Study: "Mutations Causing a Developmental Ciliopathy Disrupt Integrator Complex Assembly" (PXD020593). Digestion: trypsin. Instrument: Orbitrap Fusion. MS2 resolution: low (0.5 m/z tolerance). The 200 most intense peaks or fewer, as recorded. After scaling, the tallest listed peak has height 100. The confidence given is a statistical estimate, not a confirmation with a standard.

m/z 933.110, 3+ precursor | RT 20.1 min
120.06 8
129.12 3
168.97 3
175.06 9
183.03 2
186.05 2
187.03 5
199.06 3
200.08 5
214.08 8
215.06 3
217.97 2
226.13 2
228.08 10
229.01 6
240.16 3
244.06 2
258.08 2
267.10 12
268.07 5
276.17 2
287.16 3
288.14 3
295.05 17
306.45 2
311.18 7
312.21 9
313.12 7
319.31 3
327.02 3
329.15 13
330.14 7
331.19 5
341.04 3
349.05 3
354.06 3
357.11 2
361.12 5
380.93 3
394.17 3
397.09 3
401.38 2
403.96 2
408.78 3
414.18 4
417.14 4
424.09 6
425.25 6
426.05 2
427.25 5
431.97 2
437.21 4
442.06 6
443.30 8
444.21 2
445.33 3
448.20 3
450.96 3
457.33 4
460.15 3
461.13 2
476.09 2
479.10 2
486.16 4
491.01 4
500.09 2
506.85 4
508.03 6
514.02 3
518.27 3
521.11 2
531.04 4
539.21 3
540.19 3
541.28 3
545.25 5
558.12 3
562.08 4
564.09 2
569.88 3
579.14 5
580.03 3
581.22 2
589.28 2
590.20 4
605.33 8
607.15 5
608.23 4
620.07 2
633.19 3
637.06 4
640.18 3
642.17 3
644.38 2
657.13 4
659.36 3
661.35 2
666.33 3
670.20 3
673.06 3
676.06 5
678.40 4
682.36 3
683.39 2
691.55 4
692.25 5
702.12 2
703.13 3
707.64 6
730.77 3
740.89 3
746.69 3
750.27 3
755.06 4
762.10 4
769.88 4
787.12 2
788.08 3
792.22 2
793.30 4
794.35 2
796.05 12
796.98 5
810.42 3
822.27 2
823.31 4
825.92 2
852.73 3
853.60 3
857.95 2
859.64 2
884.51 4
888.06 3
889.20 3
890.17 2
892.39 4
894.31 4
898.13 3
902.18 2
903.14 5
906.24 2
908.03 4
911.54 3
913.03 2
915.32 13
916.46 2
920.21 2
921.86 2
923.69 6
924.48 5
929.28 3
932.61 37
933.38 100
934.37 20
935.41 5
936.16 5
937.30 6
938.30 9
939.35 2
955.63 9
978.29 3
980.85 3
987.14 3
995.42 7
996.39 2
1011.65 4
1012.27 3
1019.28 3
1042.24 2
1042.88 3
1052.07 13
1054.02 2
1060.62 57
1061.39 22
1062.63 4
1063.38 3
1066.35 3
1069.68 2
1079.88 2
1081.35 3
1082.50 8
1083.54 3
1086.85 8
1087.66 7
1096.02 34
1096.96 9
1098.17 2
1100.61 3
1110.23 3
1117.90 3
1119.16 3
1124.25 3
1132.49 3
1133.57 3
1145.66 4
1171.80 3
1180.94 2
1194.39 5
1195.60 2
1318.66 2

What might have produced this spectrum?
- FFVNVAPINNSNSSSSHTTTSSNTQR | 98%

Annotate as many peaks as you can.
120.06 = immonium F; 175.06 = y1; 267.10 = a2; 295.05 = b2; 394.17 = b3; 508.03 = b4; 518.27 = y4; 605.33 = y5; 607.15 = b5; 678.40 = b6; 692.25 = y6; 707.64 = y20^3; 793.30 = y7; 794.35 = y7 isotope; 894.31 = y8; 955.63 = y18^2; 995.42 = y9; 996.39 = y9 isotope; 1060.62 = y20^2; 1096.02 = y21^2; 1132.49 = y10

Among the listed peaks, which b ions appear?
b2, b3, b4, b5 and b6.

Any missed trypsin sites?
No missed sites.